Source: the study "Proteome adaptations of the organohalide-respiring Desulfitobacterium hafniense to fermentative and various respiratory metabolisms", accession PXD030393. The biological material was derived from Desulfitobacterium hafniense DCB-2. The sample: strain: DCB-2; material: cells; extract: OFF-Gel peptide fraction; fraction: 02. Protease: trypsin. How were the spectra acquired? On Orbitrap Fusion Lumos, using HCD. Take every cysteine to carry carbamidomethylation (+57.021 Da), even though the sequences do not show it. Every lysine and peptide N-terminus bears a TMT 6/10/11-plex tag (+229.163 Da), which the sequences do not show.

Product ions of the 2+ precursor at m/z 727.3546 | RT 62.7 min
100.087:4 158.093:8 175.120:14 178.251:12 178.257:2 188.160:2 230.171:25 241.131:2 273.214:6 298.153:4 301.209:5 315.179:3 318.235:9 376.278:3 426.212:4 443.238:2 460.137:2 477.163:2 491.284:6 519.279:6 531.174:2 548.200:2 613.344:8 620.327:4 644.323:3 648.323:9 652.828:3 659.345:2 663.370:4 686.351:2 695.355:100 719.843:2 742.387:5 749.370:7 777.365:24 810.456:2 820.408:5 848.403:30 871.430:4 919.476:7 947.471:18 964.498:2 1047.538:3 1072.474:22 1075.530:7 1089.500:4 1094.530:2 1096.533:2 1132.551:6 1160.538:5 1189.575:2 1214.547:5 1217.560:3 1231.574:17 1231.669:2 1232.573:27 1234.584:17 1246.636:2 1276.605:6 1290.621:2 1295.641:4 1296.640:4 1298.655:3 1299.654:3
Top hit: AW(+31.99)EEAVQGM(+15.99)R [0.90]
Mods: dioxidation on W2 and oxidation on M9
Molecular formula: C58[13C]4H97N16[15N]O21S
Matched intensity: 62%
Bond coverage: 9 of 9
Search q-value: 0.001
From protein: Radical SAM domain protein (Dhaf_3350, B8G2L8)
Organism: Desulfitobacterium hafniense
Fragment ions: y1-NH3+ at 158.093; y1+ at 175.120; tag ion at 230.171; a1+ at 273.214; b1+ at 301.209; y3-CH4SO+ at 315.179; y4-CH4SO+ at 443.238; int W(+31.99)EE at 477.163; a2+ at 491.284; b2+ at 519.279; int W(+31.99)EEA at 548.200; y6-CH4SO+ at 613.344; a3+ at 620.327; b3+ at 648.323; parent-CH4SO++ at 695.355; y7-CH4SO+ at 742.387; a4+ at 749.370; b4+ at 777.365; a5+ at 820.408; b5+ at 848.403; y8-CH4SO+ at 871.430; a6+ at 919.476; b6+ at 947.471; a7+ at 1047.538; b7+ at 1075.530; y9-CH4SO+ at 1089.500; b8+ at 1132.551